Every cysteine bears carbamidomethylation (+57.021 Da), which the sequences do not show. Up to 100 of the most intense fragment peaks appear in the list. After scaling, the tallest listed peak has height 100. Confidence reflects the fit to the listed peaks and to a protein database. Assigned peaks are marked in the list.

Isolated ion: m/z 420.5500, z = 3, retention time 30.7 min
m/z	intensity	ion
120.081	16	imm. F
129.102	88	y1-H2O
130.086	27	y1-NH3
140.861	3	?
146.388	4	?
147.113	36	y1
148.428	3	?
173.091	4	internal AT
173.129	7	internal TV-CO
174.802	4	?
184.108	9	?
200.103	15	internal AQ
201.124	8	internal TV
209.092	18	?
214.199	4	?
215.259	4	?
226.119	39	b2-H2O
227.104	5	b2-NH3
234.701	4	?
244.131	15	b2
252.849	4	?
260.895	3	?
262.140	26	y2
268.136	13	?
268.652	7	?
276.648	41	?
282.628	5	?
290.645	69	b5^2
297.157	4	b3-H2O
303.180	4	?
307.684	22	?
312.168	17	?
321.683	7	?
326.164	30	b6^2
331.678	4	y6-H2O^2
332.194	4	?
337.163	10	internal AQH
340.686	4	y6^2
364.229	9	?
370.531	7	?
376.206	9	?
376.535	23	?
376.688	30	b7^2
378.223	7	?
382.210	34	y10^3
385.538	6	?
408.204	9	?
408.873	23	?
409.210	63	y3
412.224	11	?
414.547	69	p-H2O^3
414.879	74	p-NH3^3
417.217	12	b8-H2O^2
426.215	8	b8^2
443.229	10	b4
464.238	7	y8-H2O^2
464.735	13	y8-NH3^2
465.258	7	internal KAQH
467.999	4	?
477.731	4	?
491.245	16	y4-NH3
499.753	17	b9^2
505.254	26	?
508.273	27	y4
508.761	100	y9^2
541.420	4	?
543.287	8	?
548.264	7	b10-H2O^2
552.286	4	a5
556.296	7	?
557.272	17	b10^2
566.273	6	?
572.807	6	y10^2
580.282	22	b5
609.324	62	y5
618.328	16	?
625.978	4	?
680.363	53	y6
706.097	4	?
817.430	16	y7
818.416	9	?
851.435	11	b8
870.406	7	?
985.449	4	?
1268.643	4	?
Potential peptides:
1. DKAQHATVFDK, probability 0.99
Mods: none
Elemental formula: C55H86N16O18
Calculated monoisotopic mass: 1258.6306 Da
Error: -1.9 ppm
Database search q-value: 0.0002
Neutral mass: 1258.628 Da
Stretches of unproven order: A3-Q4

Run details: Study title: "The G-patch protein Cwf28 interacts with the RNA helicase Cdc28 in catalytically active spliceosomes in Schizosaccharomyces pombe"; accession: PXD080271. This sample is of Schizosaccharomyces pombe origin. Experimental condition: strain: h- cwf28-TAP::KanMX4; genotype: Cwf28 C-terminally TAP-tagged; material: tandem affinity purification eluate from cells; treatment: bait: Cwf28-TAP; medium: YE + 5S, 32 °C; extract: tandem affinity purification, tryptic digest. Peptides were produced with trypsin as the protease. Tandem mass spectra were obtained on LTQ Orbitrap Elite by means of HCD fragmentation.